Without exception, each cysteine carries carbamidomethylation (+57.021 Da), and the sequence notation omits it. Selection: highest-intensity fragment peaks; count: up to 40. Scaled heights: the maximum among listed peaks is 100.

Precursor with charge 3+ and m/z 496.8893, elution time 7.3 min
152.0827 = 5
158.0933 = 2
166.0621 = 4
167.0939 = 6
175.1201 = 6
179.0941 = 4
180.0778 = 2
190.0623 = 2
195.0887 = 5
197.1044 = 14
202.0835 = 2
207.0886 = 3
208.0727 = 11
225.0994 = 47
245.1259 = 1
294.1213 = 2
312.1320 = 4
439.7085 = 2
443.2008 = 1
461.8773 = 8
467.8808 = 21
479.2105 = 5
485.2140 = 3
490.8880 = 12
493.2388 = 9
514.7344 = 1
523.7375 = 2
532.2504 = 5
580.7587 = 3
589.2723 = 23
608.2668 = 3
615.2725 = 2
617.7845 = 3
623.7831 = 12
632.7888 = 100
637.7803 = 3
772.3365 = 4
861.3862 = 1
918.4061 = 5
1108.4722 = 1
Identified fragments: 175.1201 (y1 +R); 493.2388 (y5); 608.2668 (y6 +N[Deamidated]); 439.7085 (y9^2 +GGR); 532.2504 (y11^2 +QG); 589.2723 (y12^2 +N); 632.7888 (y13^2 +S); 467.8808 (y14^3 +H); 225.0994 (b2 +SH); 312.1320 (b3 +S); 158.0933 (y1-NH3); 245.1259 (y2-NH3); 861.3862 (y9-NH3); 918.4061 (y10-NH3); 523.7375 (y11-NH3^2); 580.7587 (y12-NH3^2); 623.7831 (y13-H2O^2); 207.0886 (b2-H2O); 294.1213 (b3-H2O); 197.1044 (a2); 490.8880 (precursor-H2O^3); 202.0835 (internal SN)
Peptide call: SHSNQGGGRN[Deamidated]GSSSR, very strong
Mods: deamidation on N10 | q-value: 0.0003 | Neutral mass: 1487.646 Da

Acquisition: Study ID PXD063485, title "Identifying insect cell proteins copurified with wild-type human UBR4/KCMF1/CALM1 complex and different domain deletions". The material is from Trichoplusia ni. Experimental condition: strain: High Five cells; material: purified recombinant human UBR4/KCMF1/CALM1 complex with copurified insect proteins; extract: HisTrap affinity and size-exclusion purification. Protein digestion was performed with trypsin. Setup: Orbitrap Exploris 480, HCD.